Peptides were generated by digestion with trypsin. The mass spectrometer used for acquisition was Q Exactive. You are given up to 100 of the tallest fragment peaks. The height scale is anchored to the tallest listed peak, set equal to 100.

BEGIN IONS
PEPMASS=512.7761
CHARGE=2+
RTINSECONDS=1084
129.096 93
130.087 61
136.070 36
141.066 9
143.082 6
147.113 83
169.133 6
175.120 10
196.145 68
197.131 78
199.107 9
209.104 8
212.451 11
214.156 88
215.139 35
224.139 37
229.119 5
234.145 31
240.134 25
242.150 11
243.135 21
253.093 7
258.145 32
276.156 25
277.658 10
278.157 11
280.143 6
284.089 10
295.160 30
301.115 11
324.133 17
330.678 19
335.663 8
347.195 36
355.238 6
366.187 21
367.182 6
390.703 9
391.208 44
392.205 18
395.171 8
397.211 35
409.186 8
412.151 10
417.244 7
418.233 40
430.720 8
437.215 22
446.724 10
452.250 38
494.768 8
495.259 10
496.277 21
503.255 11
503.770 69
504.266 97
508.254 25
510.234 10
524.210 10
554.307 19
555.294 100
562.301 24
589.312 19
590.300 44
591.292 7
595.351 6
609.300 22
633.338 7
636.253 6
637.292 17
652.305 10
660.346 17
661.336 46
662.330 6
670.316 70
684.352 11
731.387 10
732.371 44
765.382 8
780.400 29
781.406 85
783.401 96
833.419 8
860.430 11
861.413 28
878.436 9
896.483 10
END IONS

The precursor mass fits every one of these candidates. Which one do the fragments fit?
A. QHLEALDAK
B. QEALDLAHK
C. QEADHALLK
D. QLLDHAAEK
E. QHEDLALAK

Chosen: D (QLLDHAAEK). Ion types: b and y; matched: 4 for A, 3 for B, 3 for C, 13 for D and 4 for E.

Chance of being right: 0.99
Matched peaks: y5+ (555.294) | parent-NH3++ (504.266) | y7+ (783.401) | a2+ (214.156) | y1+ (147.113) | y6+ (670.316) | parent-H2O++ (503.770) | y1-NH3+ (130.087) | b6-NH3+ (661.336) | b7-NH3+ (732.371) | b5-NH3+ (590.300) | y4+ (418.233) | b4-H2O+ (452.250) | b2-H2O+ (224.139) | y3+ (347.195) | y2-H2O+ (258.145) | b5-H2O++ (295.160) | b8-NH3+ (861.413) | y2+ (276.156) | int LDHA (437.215) | b5-H2O+ (589.312) | b6-H2O++ (330.678) | y7++ (392.205) | int DHA (324.133) | b6-H2O+ (660.346) | b2+ (242.150) | b8-H2O+ (860.430) | b7-H2O+ (731.387) | y8+ (896.483) | y6-H2O+ (652.305) | b8+ (878.436) | y7-H2O+ (765.382) | y6++ (335.663) | int DHAA (395.171) | int HA (209.104) | b8-H2O++ (430.720) | int HAAE (409.186) | int DH (253.093) | b3+ (355.238) | int AA (143.082) | int HAA (280.143) | int LD (229.119)
Another precursor seems to contribute: QGDQVVYSK (2+), giving y2+ (234.145) | b3+ (301.115) | y3+ (397.211) | y4+ (496.277) | y5+ (595.351)